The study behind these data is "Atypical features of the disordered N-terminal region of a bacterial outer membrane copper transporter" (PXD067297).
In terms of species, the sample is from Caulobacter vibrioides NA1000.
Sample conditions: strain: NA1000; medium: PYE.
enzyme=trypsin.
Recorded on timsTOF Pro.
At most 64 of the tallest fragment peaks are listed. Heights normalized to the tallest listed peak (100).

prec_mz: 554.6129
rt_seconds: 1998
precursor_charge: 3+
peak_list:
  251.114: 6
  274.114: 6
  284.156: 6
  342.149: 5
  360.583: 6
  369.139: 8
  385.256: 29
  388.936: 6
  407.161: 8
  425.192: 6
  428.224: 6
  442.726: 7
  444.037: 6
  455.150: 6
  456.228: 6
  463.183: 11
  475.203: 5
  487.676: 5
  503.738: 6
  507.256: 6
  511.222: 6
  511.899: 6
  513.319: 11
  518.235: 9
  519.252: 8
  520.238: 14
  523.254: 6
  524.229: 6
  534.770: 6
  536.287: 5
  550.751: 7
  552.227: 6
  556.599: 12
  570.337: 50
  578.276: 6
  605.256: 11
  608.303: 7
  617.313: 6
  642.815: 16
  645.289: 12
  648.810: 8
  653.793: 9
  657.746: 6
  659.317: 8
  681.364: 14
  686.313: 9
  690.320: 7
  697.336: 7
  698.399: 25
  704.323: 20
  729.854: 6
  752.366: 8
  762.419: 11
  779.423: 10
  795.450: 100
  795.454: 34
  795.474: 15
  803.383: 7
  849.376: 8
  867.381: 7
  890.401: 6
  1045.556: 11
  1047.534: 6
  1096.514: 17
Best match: VTTEWSYPQGQPLR [high]
PTMs: none; Formula: C75H112N20O23; Monoisotopic mass: 1660.8209 Da; Matched intensity: 40%; Source protein: Proline iminopeptidase (CCNA_01567, A0A0H3C8E6); Taxon: Caulobacter vibrioides
Identified fragments:
b3-H2O 284.156
y3 385.256
y4 513.319
y5 570.337
y6-NH3 681.364
b6-H2O 686.313
y6 698.399
b6 704.323
y7 795.450
b7-H2O 849.376
b7 867.381
y9 1045.556